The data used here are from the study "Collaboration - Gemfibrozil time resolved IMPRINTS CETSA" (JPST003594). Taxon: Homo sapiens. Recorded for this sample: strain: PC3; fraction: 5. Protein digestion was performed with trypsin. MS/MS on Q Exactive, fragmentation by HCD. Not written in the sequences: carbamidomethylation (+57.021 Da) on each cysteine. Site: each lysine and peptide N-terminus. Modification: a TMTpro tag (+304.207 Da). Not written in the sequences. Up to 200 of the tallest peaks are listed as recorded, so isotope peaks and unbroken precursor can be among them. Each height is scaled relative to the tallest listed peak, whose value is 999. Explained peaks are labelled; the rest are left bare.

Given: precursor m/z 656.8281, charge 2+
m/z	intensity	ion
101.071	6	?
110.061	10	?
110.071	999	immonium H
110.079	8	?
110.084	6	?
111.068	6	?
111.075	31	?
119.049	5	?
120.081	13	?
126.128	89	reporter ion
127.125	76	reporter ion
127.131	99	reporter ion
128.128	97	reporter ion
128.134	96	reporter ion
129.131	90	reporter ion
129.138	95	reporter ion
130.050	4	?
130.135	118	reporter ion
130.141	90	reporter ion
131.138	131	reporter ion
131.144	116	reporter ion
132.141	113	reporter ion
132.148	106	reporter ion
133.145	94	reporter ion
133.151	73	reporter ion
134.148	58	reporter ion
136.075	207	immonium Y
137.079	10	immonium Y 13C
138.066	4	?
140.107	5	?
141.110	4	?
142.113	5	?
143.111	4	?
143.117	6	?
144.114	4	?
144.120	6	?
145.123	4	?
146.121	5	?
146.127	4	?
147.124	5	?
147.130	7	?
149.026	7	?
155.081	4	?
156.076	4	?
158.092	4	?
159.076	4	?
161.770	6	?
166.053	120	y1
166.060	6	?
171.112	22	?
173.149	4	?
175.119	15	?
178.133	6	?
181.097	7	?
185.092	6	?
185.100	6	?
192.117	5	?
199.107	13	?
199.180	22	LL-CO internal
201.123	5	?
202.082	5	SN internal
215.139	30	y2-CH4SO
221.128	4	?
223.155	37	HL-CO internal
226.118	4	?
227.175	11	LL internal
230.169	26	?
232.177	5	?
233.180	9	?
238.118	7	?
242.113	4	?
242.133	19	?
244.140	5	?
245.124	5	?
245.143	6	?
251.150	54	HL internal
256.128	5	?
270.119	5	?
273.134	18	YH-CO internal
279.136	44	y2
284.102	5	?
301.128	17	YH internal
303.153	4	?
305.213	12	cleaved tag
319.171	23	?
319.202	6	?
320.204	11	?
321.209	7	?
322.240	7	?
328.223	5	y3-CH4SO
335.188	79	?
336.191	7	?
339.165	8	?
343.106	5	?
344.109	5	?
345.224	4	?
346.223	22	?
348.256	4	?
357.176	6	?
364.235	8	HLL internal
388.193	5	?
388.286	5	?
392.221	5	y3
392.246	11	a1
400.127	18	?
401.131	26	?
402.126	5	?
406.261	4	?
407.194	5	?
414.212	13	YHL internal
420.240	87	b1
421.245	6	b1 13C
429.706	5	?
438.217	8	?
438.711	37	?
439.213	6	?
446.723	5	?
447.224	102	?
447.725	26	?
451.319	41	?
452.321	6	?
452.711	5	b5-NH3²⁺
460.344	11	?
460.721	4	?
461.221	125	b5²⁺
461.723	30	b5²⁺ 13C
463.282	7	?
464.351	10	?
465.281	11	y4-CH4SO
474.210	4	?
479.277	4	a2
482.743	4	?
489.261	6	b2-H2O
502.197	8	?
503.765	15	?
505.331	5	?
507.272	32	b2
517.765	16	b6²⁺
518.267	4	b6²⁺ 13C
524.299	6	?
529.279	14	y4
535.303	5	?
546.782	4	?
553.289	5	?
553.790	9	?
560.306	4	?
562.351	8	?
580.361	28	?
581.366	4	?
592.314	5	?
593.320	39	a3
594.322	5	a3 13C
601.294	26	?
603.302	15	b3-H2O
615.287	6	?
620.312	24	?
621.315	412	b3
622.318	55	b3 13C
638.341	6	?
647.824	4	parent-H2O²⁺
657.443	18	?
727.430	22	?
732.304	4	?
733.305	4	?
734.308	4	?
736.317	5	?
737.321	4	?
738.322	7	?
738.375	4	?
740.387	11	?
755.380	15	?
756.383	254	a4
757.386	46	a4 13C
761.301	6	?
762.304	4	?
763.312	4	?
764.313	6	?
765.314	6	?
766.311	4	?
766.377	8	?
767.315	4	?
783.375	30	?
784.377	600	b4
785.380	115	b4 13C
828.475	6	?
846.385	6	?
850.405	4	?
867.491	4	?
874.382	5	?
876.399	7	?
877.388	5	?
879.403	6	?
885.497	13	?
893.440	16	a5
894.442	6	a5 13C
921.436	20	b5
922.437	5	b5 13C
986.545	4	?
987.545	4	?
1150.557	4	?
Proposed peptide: DSNYHLLM(ox)
P(correct): 99%
Calculated mass: 1311.6454 Da
Bond coverage: 7 of 7
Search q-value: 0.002
Protein: Glutamate dehydrogenase 1, mitochondrial (GLUD1, P00367)
Peptide ends: one end was not made by the enzyme
Order not shown by the fragments: none